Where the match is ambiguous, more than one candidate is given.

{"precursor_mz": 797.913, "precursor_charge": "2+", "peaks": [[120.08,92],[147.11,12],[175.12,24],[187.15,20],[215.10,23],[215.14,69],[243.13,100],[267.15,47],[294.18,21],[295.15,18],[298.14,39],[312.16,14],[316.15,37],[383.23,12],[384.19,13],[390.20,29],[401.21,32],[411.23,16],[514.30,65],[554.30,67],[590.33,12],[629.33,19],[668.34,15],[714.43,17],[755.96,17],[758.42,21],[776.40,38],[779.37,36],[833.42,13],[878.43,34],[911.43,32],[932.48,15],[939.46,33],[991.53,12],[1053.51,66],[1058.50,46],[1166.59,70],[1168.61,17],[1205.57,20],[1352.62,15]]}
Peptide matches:
1. VDTILNYFDLPER | 0.99
Mods: none; Formula: C73H111N17O23; Theoretical neutral mass: 1593.8039 Da; Measured neutral mass: 1593.811 Da
Fragment ions: Imm-F at 120.08; y9+ at 1166.59; int. TI at 215.14; y8+ at 1053.51; y4+ at 514.30; b3-H2O+ at 298.14; y6+ at 776.40; b3+ at 316.15; y7+ at 939.46; y3+ at 401.21; y1+ at 175.12; b2+ at 215.10; int. TI-CO at 187.15; y5+ at 629.33; b4-H2O+ at 411.23; y3-NH3+ at 384.19

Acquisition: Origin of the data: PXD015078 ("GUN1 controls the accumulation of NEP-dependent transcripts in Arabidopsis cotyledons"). The sample analysed here came from Arabidopsis thaliana. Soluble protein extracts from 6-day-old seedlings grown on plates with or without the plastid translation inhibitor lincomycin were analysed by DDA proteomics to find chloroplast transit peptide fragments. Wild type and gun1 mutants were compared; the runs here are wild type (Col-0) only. The sample: strain: Col-0; genotype: wild type; material: seedlings (cotyledons); treatment: lincomycin; time: 6 days after sowing; extract: soluble protein fraction. Enzyme used for proteolysis: trypsin. The experiment used Q Exactive as its mass spectrometer.